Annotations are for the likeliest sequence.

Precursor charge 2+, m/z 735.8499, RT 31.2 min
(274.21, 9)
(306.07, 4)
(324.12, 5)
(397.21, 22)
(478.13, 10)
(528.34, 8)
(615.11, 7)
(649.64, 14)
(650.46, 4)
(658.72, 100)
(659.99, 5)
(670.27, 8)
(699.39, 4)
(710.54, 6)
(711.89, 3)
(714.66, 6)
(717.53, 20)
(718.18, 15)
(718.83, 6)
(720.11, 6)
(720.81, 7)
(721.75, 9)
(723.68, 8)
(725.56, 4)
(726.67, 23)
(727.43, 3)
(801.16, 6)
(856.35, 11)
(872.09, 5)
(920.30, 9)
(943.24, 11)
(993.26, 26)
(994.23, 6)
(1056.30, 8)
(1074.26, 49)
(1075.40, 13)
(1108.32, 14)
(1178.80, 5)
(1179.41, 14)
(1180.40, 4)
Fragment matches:
397.21,y3
528.34,y4
670.27,y6
856.35,y8
993.26,y9
1108.32,y10
1179.41,y11
658.72,y12++
478.13,b5
615.11,b6
801.16,b8
872.09,b9
943.24,b10
1074.26,b11
649.64,y12-H2O++
274.21,b3-H2O
1056.30,b11-H2O
726.67,precursor-H2O++
994.23,y9 isotope
1075.40,b11 isotope
1180.40,y11 isotope
Best candidate: GPHADHGEAAMPFK[Label:13C(6)]
P(correct): 0.99
Modified residues: a heavy SILAC label on K14 | Chemical formula: C58[13C]6H93N19O19S | Calculated mass: 1469.6817 Da | Intensity explained: 74% | Backbone bonds with an ion: 9 of 13 | Protein: Epidermal growth factor receptor kinase substrate 8 (Eps8, Q08509) | Position in protein: 500-513 | Order not fixed by the main ion series: G1-P2, G7-E8, P12-K14

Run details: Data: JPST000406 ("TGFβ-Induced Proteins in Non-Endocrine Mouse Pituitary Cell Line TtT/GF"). The sample is from Mus musculus. Conditions of this sample: strain: TtT/GF; material: cultured cells; silac mix: vehicle (light) and SB431542 TGFβ receptor I inhibitor (heavy); fraction: fraction 13. Peptides were generated by digestion with trypsin. Data were collected on LTQ Orbitrap. Fragment masses are of low resolution, good to about 0.5 m/z.